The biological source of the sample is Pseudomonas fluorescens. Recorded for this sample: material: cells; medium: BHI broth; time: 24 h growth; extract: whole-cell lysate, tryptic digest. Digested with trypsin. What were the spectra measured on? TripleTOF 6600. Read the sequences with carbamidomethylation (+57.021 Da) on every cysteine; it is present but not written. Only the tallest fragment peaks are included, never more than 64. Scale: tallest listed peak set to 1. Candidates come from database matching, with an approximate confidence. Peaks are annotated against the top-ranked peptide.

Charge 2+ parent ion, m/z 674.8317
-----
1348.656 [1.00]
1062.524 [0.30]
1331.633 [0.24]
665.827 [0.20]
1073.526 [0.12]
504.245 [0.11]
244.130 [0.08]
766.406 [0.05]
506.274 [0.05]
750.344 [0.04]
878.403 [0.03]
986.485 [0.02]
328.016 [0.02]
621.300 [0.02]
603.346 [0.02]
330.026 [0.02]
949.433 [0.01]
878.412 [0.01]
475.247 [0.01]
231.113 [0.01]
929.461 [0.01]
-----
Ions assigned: 475.25 [y5], 603.35 [y6], 766.41 [y7], 929.46 [y8], 986.49 [y9], 1073.53 [y10], 665.83 [p-H2O++]
Best candidate: QFSGYYKEAAGK
Confidence: 99%
Not ruled out: n/a
Modifications: none
Molecular formula: C62H89N15O19
Error: +2.2 ppm
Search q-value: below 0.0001